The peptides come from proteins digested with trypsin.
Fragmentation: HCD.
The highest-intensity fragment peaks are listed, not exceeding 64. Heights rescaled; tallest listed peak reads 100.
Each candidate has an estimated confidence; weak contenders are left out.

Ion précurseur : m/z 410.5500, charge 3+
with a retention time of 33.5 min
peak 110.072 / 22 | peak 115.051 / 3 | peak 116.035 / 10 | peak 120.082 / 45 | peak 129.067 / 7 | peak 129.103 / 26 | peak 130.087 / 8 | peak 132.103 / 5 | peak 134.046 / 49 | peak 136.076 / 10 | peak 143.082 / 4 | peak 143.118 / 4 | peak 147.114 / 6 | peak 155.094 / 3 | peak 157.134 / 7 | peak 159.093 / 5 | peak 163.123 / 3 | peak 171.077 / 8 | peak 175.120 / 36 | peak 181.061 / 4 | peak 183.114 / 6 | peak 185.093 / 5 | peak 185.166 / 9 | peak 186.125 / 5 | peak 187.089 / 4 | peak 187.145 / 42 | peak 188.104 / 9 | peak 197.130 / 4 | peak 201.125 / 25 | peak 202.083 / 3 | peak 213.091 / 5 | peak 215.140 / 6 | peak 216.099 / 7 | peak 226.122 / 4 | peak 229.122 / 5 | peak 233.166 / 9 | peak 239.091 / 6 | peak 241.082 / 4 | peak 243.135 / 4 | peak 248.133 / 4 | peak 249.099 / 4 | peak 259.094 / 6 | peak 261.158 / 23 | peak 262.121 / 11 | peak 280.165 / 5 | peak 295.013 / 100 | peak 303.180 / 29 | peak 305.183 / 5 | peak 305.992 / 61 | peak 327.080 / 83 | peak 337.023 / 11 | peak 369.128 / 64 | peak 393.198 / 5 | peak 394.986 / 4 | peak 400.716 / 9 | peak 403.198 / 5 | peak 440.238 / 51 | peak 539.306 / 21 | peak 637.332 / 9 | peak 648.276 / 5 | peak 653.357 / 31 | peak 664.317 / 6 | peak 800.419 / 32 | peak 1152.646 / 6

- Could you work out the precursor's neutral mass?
  The expression (m/z − 1.00728) × 3 evaluates to 1228.628 Da.

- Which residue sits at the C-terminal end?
  Residue: arginine (R).

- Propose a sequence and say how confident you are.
  NTTIFNVHQR
Estimated confidence: 90%

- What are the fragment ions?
    175.120 y1
  303.180 y2
  440.238 y3
  539.306 y4
  653.357 y5
  800.419 y6
  400.716 y6^2
  216.099 b2
  188.104 a2
  110.072 immonium H
  120.082 immonium F

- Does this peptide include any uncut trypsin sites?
  There are none.

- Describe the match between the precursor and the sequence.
  A theoretical m/z of 410.5510 puts the error at -2.5 ppm.

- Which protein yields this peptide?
  Zinc finger protein 624 (ZNF624, Q9P2J8), residues 455 to 464.

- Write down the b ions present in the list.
  b2.